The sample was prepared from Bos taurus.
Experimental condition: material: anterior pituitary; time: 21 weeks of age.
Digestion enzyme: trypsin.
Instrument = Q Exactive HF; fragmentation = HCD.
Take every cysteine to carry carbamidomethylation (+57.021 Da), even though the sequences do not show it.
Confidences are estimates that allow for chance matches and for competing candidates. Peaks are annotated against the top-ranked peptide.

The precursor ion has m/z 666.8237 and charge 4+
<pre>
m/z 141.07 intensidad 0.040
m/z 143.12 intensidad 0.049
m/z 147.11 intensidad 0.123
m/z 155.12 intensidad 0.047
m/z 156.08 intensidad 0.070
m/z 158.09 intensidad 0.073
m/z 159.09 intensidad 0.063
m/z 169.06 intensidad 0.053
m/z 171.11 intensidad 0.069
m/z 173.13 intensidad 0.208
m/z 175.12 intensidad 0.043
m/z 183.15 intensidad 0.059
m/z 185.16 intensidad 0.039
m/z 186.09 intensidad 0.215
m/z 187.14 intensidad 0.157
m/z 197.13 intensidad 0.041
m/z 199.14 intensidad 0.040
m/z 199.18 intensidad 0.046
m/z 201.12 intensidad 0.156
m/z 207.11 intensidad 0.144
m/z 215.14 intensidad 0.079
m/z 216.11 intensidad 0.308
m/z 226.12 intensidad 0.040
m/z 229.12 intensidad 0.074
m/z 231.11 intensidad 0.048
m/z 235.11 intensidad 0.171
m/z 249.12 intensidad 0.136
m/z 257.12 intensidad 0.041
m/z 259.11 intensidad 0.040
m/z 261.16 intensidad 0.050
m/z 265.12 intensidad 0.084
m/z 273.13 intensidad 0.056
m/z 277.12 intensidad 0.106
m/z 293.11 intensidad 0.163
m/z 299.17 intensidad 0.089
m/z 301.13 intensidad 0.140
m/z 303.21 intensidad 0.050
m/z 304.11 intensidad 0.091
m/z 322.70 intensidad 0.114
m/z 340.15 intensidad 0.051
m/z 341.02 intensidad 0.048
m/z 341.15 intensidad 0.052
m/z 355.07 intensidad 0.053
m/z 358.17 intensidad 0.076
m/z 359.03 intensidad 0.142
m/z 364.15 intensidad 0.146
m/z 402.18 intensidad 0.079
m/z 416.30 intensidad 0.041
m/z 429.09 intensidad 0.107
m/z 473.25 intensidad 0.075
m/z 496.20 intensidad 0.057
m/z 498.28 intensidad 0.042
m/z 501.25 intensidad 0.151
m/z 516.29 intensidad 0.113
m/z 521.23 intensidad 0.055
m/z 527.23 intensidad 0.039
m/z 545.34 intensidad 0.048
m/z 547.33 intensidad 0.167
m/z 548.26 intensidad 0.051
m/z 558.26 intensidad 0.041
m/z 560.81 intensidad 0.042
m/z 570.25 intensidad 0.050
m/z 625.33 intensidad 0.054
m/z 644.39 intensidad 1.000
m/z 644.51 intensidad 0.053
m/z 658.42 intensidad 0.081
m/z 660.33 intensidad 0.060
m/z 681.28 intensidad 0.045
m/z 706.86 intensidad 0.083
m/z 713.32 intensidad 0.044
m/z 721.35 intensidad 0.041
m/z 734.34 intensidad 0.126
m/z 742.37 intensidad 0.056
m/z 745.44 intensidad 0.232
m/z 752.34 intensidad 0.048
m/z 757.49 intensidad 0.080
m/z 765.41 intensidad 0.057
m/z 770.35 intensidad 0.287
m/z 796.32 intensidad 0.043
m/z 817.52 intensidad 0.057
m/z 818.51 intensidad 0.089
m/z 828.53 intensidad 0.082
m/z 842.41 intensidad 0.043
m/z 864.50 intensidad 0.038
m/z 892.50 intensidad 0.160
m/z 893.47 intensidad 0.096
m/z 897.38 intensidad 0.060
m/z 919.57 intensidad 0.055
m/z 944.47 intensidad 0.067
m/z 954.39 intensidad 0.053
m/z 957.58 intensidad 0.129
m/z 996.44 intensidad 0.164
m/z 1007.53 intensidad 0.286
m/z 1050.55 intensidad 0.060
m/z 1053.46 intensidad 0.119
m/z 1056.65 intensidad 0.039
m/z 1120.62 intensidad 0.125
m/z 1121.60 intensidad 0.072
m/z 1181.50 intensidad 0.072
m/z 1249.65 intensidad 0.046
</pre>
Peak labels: 147.11 y1, 303.21 y2, 547.33 y4, 644.39 y5, 322.70 y5(2+), 745.44 y6, 892.50 y7, 1007.53 y8, 1120.62 y9, 560.81 y9(2+), 1249.65 y10, 625.33 y10(2+), 706.86 y11(2+), 201.12 b2, 501.25 b4, 713.32 b6, 770.35 b7, 996.44 b9, 1053.46 b10, 527.23 b10(2+), 1181.50 b11, 752.34 b7-H2O, 173.13 a2, 473.25 a4, 257.12 int(GQA), 364.15 int(AYE), 402.18 int(TYH), 496.20 int(PDGPE), 498.28 int(PPFR), 521.23 int(YEID)
Suggested sequence: VTYHPDGPEGQAYEIDFTPPFRK - confident, 99%
Elemental formula: C123H174N30O37 | Precursor error: +0.0 ppm | Bonds covered: 17 of 22 | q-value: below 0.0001 | Source protein: Lysine--tRNA ligase (KARS1, F1MMK8) | Protein positions: 551-573 | Species: Bos taurus | Stretches of unproven order: V1-T2, Y3-H4, P5-D6, P8-E9, P20-F21